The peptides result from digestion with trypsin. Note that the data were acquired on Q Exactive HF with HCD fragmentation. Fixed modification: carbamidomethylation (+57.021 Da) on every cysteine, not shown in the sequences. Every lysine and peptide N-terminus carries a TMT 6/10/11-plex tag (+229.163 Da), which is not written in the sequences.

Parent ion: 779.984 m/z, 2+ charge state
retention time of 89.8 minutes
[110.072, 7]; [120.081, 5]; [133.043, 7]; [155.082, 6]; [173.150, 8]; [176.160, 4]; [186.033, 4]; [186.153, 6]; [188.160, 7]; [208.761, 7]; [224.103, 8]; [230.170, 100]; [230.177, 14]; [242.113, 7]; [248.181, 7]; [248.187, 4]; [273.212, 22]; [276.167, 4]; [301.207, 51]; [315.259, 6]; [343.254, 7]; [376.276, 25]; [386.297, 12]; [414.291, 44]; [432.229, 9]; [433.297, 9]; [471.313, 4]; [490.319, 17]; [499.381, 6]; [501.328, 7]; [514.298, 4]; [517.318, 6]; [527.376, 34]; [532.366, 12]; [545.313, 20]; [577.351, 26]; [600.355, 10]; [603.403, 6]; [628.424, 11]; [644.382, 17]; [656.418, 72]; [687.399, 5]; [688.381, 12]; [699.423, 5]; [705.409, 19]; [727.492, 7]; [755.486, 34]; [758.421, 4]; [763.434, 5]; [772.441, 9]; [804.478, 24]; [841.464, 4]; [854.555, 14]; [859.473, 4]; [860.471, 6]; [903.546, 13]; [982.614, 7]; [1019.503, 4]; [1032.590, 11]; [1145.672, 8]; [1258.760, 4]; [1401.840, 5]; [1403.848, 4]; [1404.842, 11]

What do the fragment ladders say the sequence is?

The precursor appears at m/z 779.984 with charge 2+; its neutral mass is 1557.953 Da.

Stepping through the y ions from the C-terminus, beginning from water plus a proton (19.018):
y1 376.276: +357.258 = K(+229.16)
y2 433.297: +57.021 = G
y3 490.319: +57.022 = G
y4 577.351: +87.032 = S
y5 705.409: +128.058 = Q
y6 804.478: +99.069 = V
y7 903.546: +99.068 = V
y8 1032.590: +129.044 = E
y9 1145.672: +113.082 = L/I
y10 1258.760: +113.088 = L/I
Gap from the last y ion to MH+: 300.20 = A with the terminal +229.16

Stepping through the b ions from the N-terminus, beginning from a proton (1.007):
b1 301.207: +300.200 = A with the terminal +229.16
b2 414.291: +113.084 = L/I
b3 527.376: +113.085 = L/I
b4 656.418: +129.042 = E
b5 755.486: +99.068 = V
b6 854.555: +99.069 = V
b7 982.614: +128.059 = Q

The match is ALLEVVQSGGK (calculated mass 1557.950 Da). Note that the steps do not separate L from I.

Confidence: very high
Labelled peaks: 230.170 intact tag, 656.418 b(4), 301.207 b(1), 414.291 b(2), 527.376 b(3), 755.486 b(5), 577.351 y(4), 376.276 y(1), 804.478 y(6), 273.212 a(1), 705.409 y(5), 490.319 y(3), 854.555 b(6), 903.546 y(7), 386.297 a(2), 688.381 y(5)-NH3, 628.424 a(4), 1032.590 y(8), 433.297 y(2), 1145.672 y(9), 982.614 b(7), 727.492 a(5), 499.381 a(3), 687.399 y(5)-H2O, 1258.760 y(10)
Apparently also in the isolation window: DSLVQSCPGSLSLCAGVK, 3+, precursor 779.42. Ions: 432.229 b(2), 532.366 y(3), 545.313 b(3), 603.403 y(4), 644.382 b(4), 763.434 y(5), 772.441 b(5), 859.473 b(6), 1019.503 b(7)